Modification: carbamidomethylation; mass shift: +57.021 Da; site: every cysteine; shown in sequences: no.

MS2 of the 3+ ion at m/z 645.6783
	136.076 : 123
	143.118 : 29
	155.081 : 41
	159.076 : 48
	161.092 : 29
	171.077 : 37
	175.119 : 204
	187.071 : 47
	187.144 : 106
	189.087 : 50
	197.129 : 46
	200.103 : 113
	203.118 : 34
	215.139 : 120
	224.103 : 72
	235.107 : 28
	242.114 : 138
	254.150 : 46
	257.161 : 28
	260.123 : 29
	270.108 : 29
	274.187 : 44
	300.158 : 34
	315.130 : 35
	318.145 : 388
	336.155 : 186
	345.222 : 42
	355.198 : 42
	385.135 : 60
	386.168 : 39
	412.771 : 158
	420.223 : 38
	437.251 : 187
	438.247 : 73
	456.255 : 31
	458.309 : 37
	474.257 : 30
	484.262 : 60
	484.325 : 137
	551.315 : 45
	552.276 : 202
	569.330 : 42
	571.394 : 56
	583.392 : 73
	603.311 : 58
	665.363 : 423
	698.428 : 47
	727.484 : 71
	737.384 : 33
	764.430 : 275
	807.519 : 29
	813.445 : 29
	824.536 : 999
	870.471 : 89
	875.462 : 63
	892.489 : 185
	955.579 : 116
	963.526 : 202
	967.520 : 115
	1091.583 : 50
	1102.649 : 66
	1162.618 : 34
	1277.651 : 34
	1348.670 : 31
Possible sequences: {"ASTLTLADAQAQVLDYVR": "99%"}
Error: +1.1 ppm
Share of listed intensity explained: 40%
Bonds covered: 15 of 17
Source protein: Oligoribonuclease (orn, Q0RPW6)
Order not shown by the fragments: A1-S2, L4-T5
Fragment annotation: 136.076 is imm. Y, 159.076 is b(2), 175.119 is y(1), 242.114 is b(3)-H2O, 257.161 is y(2)-NH3, 260.123 is b(3), 274.187 is y(2), 315.130 is int. DAQ, 355.198 is b(4)-H2O, 386.168 is int. ADAQ, 420.223 is y(3)-NH3, 437.251 is y(3), 474.257 is b(5), 552.276 is y(4), 569.330 is b(6)-H2O, 665.363 is y(5), 764.430 is y(6), 875.462 is y(7)-NH3, 892.489 is y(7), 963.526 is y(8), 1091.583 is y(9), 1162.618 is y(10), 1277.651 is y(11), 1348.670 is y(12)
Likely interfering peptide: ELLSSYEFPGDDVPVIR (3+), giving 484.325 is y(4), 583.392 is y(5), 813.445 is y(7), 870.471 is y(8), 967.520 is y(9)

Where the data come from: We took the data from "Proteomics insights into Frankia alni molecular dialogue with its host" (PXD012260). This sample is of Frankia alni ACN14a origin. The sample: strain: ACN14a. The protein sample was treated with trypsin for digestion. Spectra from Q Exactive.